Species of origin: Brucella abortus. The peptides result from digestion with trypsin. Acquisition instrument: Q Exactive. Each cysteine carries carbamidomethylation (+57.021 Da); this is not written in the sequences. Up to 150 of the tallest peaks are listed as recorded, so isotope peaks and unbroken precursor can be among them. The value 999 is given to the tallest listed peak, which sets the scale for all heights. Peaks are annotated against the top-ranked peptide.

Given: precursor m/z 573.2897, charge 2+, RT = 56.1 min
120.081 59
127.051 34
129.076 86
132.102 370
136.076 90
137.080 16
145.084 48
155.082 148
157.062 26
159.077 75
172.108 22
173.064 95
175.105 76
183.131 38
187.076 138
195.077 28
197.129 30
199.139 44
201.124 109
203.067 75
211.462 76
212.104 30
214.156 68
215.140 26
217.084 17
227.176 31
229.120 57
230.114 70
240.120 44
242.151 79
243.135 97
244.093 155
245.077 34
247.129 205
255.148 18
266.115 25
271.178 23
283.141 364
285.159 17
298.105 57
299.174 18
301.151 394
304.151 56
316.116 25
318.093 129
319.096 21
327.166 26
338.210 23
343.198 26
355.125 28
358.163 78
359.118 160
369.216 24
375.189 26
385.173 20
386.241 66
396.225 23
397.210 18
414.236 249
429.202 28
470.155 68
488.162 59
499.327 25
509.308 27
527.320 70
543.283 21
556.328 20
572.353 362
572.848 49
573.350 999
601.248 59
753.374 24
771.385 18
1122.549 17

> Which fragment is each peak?
| m/z | ion |
|---|---|
| 132.102 | y1 +L |
| 247.129 | y2 +D |
| 304.151 | y3 +G |
| 375.189 | y4 +A |
| 301.151 | b3 +ATQ |
| 414.236 | b4 +I |
| 527.320 | b5 +L |
| 771.385 | b7 +ED |
| 229.120 | y2-H2O |
| 601.248 | y6-H2O |
| 155.082 | b2-H2O |
| 283.141 | b3-H2O |
| 396.225 | b4-H2O |
| 397.210 | b4-NH3 |
| 509.308 | b5-H2O |
| 753.374 | b7-H2O |
| 386.241 | a4 |
| 499.327 | a5 |
| 212.104 | TQ-H2O internal |
| 214.156 | QI-CO internal |
| 215.140 | LE-CO internal |
| 217.084 | ED-CO internal |
| 227.176 | IL internal |
| 230.114 | TQ internal |
| 242.151 | QI internal |
| 243.135 | LE internal |
| 244.093 | DAG internal |
| 245.077 | ED internal |
| 298.105 | EDA-H2O internal |
| 316.116 | EDA internal |
| 343.198 | TQI internal |
| 358.163 | LED internal |
| 359.118 | DAGD internal |
| 429.202 | LEDA internal |

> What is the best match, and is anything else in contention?
ATQILEDAGDL
Conf.: 99%

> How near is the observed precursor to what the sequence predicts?
The calculated m/z comes out at 573.2879, for an error of +3.2 ppm.

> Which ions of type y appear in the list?
y1, y2, y3 and y4.

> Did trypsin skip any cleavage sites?
No missed cleavages.